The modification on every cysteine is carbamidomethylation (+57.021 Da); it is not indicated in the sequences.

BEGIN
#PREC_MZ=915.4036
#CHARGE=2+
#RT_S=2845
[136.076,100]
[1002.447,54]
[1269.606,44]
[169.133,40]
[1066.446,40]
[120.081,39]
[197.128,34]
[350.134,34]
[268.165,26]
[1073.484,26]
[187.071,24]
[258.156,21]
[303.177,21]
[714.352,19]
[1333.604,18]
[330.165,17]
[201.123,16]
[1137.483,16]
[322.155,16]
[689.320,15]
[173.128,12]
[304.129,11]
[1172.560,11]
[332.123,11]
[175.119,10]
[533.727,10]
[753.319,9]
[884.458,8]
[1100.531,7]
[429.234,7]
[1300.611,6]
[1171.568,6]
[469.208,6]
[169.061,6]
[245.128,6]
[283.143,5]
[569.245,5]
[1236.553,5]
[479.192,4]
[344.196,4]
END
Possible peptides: {"EGYFPVAPTDTSQDM(+15.99)R": "99%"}
PTMs: oxidation on M15; Elemental formula: C78H116N20O29S; Calculated monoisotopic mass: 1828.7938 Da; Error: -0.6 ppm; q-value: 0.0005; Measured neutral mass: 1828.793 Da; Residues the ladder does not order: E1-G2, P8-D10, T11-D14
Fragment ions:
- y1, 175.119
- y2, 322.155
- y6, 753.319
- y9, 1066.446
- y9^2+, 533.727
- y10, 1137.483
- y10^2+, 569.245
- y11, 1236.553
- y12, 1333.604
- b2, 187.071
- b3, 350.134
- y2-64, 258.156
- y6-64, 689.320
- y9-64, 1002.447
- y10-64, 1073.484
- y11-64, 1172.560
- y12-64, 1269.606
- b2-18, 169.061
- b3-18, 332.123
- b4-18, 479.192
- internal-PV-28, 169.133
- internal-PV, 197.128
- internal-FP, 245.128
- internal-PVA, 268.165
- internal-FPV, 344.196
- F immonium, 120.081
- Y immonium, 136.076

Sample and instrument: The origin of the sample is Synechococcus elongatus PCC 7942 = FACHB-805. Proteins were digested with trypsin. Acquisition instrument: Q Exactive.